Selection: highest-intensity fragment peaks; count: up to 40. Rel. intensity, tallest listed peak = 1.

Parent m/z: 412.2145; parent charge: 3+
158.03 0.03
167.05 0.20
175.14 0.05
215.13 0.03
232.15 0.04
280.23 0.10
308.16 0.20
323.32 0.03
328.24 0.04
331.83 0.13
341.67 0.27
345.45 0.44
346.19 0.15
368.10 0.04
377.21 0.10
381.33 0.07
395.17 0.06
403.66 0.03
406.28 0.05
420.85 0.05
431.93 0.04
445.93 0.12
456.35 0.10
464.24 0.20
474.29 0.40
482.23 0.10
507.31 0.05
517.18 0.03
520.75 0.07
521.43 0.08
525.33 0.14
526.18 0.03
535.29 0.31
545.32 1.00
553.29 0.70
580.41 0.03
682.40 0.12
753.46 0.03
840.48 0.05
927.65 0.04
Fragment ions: y7 (545.32), b5 (553.29), b6 2+ (345.45), y6 (474.29), b5-H2O (535.29), y8 2+ (341.67), y10-H2O 3+ or y10-NH3 3+ (308.16), a5 (525.33), y8 (682.40), b7 2+ (381.33), b11-H2O 2+ (507.31)
Top hit: HASEKHAAAAGGK - 90%
Modified residues: none
Formula: C51H83N19O17
Theoretical neutral mass: 1233.6214 Da
Precursor error: +0.2 ppm
Explained intensity: 64%
Bond coverage: 3 of 12
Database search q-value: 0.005
Precursor neutral mass: 1233.622 Da

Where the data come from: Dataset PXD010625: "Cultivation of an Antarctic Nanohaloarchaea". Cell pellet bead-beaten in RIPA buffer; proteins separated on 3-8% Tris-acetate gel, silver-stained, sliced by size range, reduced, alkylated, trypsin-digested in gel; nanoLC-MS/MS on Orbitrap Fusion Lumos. Peptides were generated by digestion with trypsin. Measured on Orbitrap Fusion Lumos. Fragment masses are of low resolution, good to about 0.5 m/z.